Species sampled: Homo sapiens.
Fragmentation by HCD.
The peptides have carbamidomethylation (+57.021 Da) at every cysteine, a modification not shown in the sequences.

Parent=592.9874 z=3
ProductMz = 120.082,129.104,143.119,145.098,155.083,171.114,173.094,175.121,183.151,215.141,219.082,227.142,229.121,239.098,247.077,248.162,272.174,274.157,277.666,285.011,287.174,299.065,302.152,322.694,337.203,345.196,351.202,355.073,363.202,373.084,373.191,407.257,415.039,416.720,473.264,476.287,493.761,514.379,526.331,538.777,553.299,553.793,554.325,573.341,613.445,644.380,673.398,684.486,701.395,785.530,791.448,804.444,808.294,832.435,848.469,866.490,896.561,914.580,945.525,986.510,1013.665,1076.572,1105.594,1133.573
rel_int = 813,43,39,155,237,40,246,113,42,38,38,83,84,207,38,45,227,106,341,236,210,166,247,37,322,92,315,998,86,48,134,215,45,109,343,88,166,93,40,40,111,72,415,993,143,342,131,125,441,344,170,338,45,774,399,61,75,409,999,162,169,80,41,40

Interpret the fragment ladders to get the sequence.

The precursor ion (m/z 592.9874, charge 3+) has a neutral mass of 1775.940 Da.

We read the y series from the C-terminus, starting from water plus a proton (19.018):
y1 175.121: +156.103 = R
y3 363.202: +188.081 = tentatively G + M, or S + T, order unknown
y4 476.287: +113.085 = L/I
y5 573.341: +97.054 = P
y6 644.380: +71.039 = A
y7 791.448: +147.068 = F
y8 848.469: +57.021 = G
y9 945.525: +97.056 = P
y10 1076.572: +131.047 = M
Spacing between the final y ion and MH+: 700.38 = residues left unassigned

b ladder, starting at 1.007 for a proton, read from the N-terminus:
b 407.257: +406.250 = residues left unassigned
b 554.325: +147.068 = F
b 701.395: +147.070 = F
b 832.435: +131.040 = M
b 986.510: +154.075 = tentatively G + P, order unknown
b 1133.573: +147.063 = F

Putting the steps together: <406.250>FFMPGFAPL<188.081>R. This is not a full sequence. Each L may be isoleucine.

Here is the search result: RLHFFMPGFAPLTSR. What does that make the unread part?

406.250 Da is RLH, whose residues add up to 406.244.
188.081 Da is TS, whose residues add up to 188.080.
Total: 1775.929 Da calculated, 1775.940 Da from the precursor.

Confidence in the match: firm
Peaks accounted for: y1+ = 175.12 | y3+ = 363.20 | y4+ = 476.29 | y5+ = 573.34 | y5++ = 287.17 | y6+ = 644.38 | y6++ = 322.69 | y7+ = 791.45 | y8+ = 848.47 | y9+ = 945.53 | y9++ = 473.26 | y10+ = 1076.57 | b3+ = 407.26 | b4+ = 554.33 | b4++ = 277.67 | b5+ = 701.40 | b5++ = 351.20 | b6+ = 832.44 | b6++ = 416.72 | b8+ = 986.51 | b8++ = 493.76 | b9+ = 1133.57 | y3-H2O+ = 345.20 | a4+ = 526.33 | a5+ = 673.40 | a6+ = 804.44 | a9+ = 1105.59 | internal-PG = 155.08 | internal-LT = 215.14 | internal-PGF = 302.15 | internal-PGFA = 373.19 | imm. F = 120.08